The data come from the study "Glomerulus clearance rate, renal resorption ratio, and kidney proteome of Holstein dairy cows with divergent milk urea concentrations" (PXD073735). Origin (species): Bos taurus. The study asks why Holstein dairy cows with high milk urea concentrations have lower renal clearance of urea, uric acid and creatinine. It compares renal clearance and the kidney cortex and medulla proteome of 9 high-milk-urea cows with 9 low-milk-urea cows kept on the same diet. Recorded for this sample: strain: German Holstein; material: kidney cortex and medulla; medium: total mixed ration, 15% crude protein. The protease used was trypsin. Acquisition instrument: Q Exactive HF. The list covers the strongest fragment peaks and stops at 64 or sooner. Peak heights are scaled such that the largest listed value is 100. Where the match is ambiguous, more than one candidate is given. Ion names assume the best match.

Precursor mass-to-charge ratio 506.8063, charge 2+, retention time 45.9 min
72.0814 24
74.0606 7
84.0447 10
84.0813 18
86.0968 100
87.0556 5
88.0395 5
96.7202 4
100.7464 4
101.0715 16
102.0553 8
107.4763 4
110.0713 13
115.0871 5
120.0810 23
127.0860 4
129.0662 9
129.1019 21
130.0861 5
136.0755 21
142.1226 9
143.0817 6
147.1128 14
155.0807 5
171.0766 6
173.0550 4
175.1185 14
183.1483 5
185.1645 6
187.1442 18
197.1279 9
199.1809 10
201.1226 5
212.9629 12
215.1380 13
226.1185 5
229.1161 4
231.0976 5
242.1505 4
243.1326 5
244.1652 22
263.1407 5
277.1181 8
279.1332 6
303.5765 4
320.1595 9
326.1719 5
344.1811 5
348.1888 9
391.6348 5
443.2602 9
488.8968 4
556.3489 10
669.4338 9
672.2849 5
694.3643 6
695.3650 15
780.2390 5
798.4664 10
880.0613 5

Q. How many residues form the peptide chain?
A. It contains 10 residues.

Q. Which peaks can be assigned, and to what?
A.
ion	m/z
y1 +K	147.1128
y2 +P	244.1652
y5 +AGA	443.2602
y6 +L	556.3489
y7 +I	669.4338
y8 +E	798.4664
b2 +LT	215.1380
b3 +E	344.1811
y1-18	129.1019
y1-17	130.0861
b2-18	197.1279
b3-18	326.1719
a2	187.1442
int. GAP	226.1185
int. LAG	242.1505
Imm-T	74.0606
Imm-E-18	84.0447
Imm-K-17	84.0813
Imm-L/I	86.0968
Imm-E	102.0553

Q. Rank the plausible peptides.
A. LTEILAGAPK
Match probability: 0.99